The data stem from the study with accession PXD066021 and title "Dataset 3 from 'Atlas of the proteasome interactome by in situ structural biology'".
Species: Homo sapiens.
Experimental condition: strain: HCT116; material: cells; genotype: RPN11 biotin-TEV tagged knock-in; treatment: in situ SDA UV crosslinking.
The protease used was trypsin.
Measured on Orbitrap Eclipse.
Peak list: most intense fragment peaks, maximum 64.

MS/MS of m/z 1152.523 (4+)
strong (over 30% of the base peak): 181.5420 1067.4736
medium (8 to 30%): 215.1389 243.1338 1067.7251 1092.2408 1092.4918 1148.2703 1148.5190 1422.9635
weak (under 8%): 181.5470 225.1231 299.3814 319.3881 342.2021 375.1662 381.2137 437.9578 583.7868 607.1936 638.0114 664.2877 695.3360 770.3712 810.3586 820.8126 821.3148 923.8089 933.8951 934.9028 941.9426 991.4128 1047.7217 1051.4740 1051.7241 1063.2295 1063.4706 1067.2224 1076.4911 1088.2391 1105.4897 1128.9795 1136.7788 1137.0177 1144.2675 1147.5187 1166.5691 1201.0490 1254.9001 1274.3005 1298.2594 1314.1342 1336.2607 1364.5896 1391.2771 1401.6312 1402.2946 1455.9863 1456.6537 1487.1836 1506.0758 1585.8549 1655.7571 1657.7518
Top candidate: EIVPYNMAHNAEHEAC[+57.0215]DLLM[+15.9949]EIEQVDMLEKDIDENAYAK
Conf.: uncertain
Next best: EIVPYNMAHNAEHEAC[+57.0215]DLLMEIEQVDM[+15.9949]LEKDIDENAYAK [outside chance]
Positional isomers that this scan does not fully resolve.
Explained peaks (top candidate): 215.1389 -> a2, 225.1231 -> b2-H2O, 243.1338 -> b2, 342.2021 -> b3, 381.2137 -> y3, 583.7868 -> y10^2, 695.3360 -> y6, 770.3712 -> y13^2, 810.3586 -> y7, 933.8951 -> b16^2, 991.4128 -> b17^2, 1067.2224 -> y36^4, 1148.2703 -> precursor-NH3^4, 1148.5190 -> precursor-NH3^4 isotope, 1166.5691 -> y10